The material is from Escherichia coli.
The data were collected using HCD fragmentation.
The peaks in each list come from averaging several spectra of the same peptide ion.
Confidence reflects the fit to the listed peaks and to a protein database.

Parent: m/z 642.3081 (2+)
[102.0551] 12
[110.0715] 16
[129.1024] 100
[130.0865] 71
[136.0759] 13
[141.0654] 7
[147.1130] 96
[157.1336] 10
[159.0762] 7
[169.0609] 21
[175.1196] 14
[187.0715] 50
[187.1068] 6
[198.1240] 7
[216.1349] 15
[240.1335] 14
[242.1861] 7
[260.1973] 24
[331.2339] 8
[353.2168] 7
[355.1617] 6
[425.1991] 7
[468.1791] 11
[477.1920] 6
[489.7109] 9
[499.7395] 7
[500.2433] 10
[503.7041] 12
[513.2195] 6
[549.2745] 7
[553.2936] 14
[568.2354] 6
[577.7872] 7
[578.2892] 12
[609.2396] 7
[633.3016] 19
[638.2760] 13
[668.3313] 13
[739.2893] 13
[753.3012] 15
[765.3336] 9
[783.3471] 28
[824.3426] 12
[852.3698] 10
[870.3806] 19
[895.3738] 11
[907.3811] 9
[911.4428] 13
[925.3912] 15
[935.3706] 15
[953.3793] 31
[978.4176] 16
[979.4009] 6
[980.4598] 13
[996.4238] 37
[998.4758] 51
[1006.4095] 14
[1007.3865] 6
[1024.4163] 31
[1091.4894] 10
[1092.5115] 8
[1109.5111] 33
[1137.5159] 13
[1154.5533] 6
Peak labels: 147.1130 = y1 +K, 260.1973 = y2 +L, 331.2339 = y3 +A, 783.3471 = y7, 911.4428 = y8 +K, 998.4758 = y9 +S, 499.7395 = y9^2, 549.2745 = y10^2 +V, 1154.5533 = y11 +G, 577.7872 = y11^2, 187.0715 = b2 +EG, 638.2760 = b6, 753.3012 = b7 +D, 824.3426 = b8 +A, 953.3793 = b9 +E, 477.1920 = b9^2, 1024.4163 = b10 +A, 1137.5159 = b11 +L, 129.1024 = y1-H2O, 130.0865 = y1-NH3, 242.1861 = y2-H2O, 765.3336 = y7-H2O, 980.4598 = y9-H2O, 169.0609 = b2-H2O, 355.1617 = b4-H2O, 935.3706 = b9-H2O, 1006.4095 = b10-H2O, 1007.3865 = b10-NH3, 503.7041 = b10-H2O^2, 102.0551 = a1, 159.0762 = a2, 925.3912 = a9, 996.4238 = a10, 1109.5111 = a11, 633.3016 = parent-H2O^2, 187.1068 = int VS, 198.1240 = int SK-H2O, 216.1349 = int SK
Candidate sequences:
- EGVSKDDAEALK plus a sodium ion in place of a proton (+21.982 Da), site not determined, probability 0.99
Source protein: Large ribosomal subunit protein bL12 (rplL, P0A7K2)
Residues: 97-108